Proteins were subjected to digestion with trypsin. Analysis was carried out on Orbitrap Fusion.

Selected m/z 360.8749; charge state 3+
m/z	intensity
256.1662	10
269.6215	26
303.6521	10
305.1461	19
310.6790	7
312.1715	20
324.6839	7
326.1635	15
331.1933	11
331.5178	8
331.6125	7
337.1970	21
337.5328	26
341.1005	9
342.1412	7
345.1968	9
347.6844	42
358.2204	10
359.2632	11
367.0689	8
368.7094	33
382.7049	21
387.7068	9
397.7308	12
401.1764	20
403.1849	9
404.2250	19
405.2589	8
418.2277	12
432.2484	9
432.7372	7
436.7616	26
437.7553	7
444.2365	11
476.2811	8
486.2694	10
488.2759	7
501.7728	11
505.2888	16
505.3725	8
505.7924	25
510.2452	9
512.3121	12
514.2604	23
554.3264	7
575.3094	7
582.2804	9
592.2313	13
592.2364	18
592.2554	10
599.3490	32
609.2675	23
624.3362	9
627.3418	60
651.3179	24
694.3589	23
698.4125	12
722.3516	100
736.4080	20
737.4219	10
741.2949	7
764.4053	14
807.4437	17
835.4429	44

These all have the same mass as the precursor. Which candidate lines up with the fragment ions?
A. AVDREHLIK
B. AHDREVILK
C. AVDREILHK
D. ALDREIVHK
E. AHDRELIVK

E - AHDRELIVK. Count the b and y ions that match: 1 for A, 4 for B, 1 for C, 1 for D and 8 for E.

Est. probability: 0.85
Explained peaks:
305.1461  b5++
337.1970  y8+++
337.5328  y8+++ 13C
359.2632  y3
401.1764  int(DRE)
418.2277  b7++
436.7616  y7++
505.2888  y8++
514.2604  int(DREL)
592.2554  b5-NH3
609.2675  b5
694.3589  a6
722.3516  b6
807.4437  a7
835.4429  b7